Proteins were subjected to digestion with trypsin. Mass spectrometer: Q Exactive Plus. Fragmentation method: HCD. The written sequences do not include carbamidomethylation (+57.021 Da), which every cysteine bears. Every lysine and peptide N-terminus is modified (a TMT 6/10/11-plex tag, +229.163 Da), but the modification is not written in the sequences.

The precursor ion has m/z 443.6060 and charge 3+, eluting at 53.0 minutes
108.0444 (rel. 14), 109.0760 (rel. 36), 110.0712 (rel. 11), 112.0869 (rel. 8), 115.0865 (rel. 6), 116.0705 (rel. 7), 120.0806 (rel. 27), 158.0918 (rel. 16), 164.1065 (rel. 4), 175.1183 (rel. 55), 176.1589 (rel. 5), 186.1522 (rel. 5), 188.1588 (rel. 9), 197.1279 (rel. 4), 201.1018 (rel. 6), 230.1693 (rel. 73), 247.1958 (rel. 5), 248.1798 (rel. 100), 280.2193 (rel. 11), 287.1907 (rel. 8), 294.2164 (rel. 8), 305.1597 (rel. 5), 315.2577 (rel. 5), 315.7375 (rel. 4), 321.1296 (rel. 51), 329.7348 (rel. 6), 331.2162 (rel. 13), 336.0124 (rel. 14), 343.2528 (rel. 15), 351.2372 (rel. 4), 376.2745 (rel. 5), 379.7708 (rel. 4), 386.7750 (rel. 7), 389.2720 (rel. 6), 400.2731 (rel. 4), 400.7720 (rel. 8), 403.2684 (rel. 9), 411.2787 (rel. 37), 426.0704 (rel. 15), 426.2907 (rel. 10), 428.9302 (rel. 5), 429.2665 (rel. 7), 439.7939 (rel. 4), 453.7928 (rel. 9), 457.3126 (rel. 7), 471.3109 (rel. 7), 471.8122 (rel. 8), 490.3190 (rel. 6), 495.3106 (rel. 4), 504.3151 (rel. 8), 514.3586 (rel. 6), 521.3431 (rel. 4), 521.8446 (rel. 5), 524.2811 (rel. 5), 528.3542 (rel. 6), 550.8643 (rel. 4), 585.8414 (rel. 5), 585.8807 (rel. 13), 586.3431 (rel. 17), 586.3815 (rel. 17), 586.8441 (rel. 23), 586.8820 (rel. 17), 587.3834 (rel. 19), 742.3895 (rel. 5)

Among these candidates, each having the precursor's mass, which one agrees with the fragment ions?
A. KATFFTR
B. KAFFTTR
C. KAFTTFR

KAFTTFR, option C. The counts of b and y ions that match are 5 for A, 6 for B and 8 for C.

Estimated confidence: almost certain, 98%
Peak identities: 112.09 -> immonium R-NH3 | 120.08 -> immonium F | 158.09 -> y1-NH3 | 175.12 -> y1 | 230.17 -> tag ion | 294.22 -> b1++ | 305.16 -> y2-NH3 | 329.73 -> b2++ | 403.27 -> b3++ | 453.79 -> b4++ | 495.31 -> b5-H2O++ | 504.32 -> b5++ | 524.28 -> y4 | 742.39 -> y6